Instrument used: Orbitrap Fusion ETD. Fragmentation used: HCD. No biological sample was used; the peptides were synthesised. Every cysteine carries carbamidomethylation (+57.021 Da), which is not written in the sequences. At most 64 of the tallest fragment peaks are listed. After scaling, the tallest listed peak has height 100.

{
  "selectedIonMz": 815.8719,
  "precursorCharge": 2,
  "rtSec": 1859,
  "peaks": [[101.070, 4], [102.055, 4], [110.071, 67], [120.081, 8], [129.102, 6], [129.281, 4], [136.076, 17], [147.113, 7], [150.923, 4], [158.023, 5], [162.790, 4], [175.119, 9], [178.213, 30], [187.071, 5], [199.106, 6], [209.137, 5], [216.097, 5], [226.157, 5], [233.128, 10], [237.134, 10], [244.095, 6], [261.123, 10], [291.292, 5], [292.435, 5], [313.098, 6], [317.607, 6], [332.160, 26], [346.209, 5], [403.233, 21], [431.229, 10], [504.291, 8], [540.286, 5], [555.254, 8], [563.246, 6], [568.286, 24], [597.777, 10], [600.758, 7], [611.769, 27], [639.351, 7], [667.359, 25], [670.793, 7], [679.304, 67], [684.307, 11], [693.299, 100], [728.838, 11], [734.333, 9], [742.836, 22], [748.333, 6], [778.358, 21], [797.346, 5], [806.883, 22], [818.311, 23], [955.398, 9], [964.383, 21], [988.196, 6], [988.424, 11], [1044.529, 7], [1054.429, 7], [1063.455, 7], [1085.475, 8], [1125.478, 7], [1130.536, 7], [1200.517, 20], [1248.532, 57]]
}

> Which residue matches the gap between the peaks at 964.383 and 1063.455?
Gap of 99.072 observed, consistent with residue mass 99.068 for valine (V).

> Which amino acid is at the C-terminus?
G (glycine).

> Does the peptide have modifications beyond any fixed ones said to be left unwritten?
None.

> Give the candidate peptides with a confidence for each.
* YPAVHVYMDGDHVAG [99%]

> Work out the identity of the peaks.
555.254 y6+, 964.383 y9+ +YMD, 1063.455 y10+ +V, 1200.517 y11+ +H, 600.758 y11++, 734.333 y14++ +PAV, 261.123 b2+ +YP, 332.160 b3+ +A, 431.229 b4+ +V, 568.286 b5+ +H, 667.359 b6+ +V, 1248.532 b11+, 693.299 b12++ +H, 742.836 b13++ +V, 778.358 b14++ +A, 684.307 b12-H2O++, 233.128 a2+, 403.233 a4+, 540.286 a5+, 209.137 internal VH-CO, 237.134 internal VH, 504.291 internal PAVHV, 110.071 immonium H, 136.076 immonium Y